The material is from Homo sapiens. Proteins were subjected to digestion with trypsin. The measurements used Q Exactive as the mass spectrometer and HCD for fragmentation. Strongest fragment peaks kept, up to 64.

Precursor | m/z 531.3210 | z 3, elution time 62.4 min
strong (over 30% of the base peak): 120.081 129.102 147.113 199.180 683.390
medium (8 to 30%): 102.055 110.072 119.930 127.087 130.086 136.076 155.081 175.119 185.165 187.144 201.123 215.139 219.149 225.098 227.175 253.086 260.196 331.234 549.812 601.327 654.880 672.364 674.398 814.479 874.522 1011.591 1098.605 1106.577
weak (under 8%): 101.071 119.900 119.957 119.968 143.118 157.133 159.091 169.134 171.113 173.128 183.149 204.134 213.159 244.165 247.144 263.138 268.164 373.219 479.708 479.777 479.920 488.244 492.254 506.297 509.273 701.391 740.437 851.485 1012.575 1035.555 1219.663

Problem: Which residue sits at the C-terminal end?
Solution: Lysine [K].

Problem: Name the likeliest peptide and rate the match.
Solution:
  LIGPLSHSILTEAIK (confidence 99%)

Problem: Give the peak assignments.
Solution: 147.113 y1; 260.196 y2; 331.234 y3; 874.522 y8; 1011.591 y9; 506.297 y9++; 1098.605 y10; 549.812 y10++; 654.880 y12++; 683.390 y13++; 227.175 b2; 129.102 y1-H2O; 130.086 y1-NH3; 199.180 a2; 127.087 int(GP-CO); 143.118 int(IG-CO); 155.081 int(GP); 171.113 int(IG); 173.128 int(LS-CO); 187.144 int(LT-CO); 201.123 int(LS); 215.139 int(LT); 225.098 int(SH); 268.164 int(IGP); 102.055 E immonium; 110.072 H immonium

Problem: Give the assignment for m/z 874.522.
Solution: Peak m/z 874.522 -> y8: the last 8 residues (SILTEAIK), charge 1+.

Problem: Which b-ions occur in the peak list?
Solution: b2.